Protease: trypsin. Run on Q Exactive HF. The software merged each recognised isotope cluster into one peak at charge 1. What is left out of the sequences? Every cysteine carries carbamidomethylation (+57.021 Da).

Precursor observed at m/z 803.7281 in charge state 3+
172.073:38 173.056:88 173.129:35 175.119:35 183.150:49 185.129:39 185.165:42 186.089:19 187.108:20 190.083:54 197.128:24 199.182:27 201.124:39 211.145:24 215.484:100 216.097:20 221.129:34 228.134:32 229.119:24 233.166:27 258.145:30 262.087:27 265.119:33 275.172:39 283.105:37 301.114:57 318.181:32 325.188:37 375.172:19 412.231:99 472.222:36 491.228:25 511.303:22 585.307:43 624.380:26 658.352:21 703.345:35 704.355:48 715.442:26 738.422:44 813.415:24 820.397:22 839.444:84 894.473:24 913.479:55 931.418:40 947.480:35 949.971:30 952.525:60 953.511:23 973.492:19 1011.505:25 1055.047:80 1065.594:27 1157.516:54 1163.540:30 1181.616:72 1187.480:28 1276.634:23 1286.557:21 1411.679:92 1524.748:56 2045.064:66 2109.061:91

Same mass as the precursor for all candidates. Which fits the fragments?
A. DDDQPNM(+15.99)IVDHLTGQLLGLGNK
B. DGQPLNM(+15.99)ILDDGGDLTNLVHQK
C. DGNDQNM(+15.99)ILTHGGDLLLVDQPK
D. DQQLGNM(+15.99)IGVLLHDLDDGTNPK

(B)

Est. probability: 0.99
Annotation: y3 (412.231) | y13 (1411.679) | y19 (2109.061) | b2 (173.056) | y19(2+) (1055.047) | y11 (1181.616) | y19-CH4SO (2045.064) | b3 (301.114) | y14 (1524.748) | y6 (738.422) | internal-PLNM(+15.99)I (585.307) | y2 (275.172) | internal-PLN (325.188) | b3-H2O (283.105) | internal-PLNM(+15.99) (472.222) | y17(2+) (949.971) | y2-NH3 (258.145) | y5 (624.380) | y4 (511.303) | internal-LNM(+15.99) (375.172)